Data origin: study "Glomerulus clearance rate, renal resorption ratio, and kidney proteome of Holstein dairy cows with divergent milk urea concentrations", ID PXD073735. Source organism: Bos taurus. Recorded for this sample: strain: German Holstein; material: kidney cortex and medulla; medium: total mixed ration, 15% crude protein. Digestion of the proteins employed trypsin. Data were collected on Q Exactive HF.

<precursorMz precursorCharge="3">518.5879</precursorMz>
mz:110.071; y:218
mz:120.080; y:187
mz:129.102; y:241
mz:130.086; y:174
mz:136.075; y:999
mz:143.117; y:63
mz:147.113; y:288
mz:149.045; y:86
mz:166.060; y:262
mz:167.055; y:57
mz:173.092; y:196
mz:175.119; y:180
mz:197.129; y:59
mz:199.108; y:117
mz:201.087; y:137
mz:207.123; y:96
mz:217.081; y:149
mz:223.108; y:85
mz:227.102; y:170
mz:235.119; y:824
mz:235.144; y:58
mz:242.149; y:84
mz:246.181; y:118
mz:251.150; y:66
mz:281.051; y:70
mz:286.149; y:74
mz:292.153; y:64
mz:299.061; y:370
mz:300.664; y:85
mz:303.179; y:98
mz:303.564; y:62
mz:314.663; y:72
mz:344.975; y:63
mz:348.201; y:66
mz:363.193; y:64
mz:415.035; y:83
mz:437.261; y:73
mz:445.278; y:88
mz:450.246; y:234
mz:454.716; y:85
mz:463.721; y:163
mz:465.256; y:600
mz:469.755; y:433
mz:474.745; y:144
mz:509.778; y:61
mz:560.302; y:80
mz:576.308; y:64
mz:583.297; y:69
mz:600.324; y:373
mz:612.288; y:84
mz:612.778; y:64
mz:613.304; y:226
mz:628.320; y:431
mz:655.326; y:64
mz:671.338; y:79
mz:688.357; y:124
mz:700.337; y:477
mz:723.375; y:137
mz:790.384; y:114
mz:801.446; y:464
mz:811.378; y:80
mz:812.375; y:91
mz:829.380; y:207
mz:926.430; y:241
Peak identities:
175.119  y1
303.179  y2
450.246  y3
613.304  y4
700.337  y5
829.380  y6
926.430  y7
463.721  y7++
465.256  b4
628.320  b5
314.663  b5++
363.193  b6++
286.149  y2-NH3
811.378  y6-H2O
454.716  y7-H2O++
437.261  a4
600.324  a5
120.080  Imm-F
136.075  Imm-Y
Sequence: RPPNYPESYFQR, 0.99
Molecular formula: C71H100N20O20; Calculated monoisotopic mass: 1552.7423 Da; Precursor mass error: -0.3 ppm; Matched intensity: 43%; Backbone bonds with an ion: 8 of 11; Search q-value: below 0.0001; Protein: WASH complex subunit 5 (WASHC5, A0A3Q1MD22); Protein positions: 203-214; Species: Bos taurus; Stretches of unproven order: R1-N4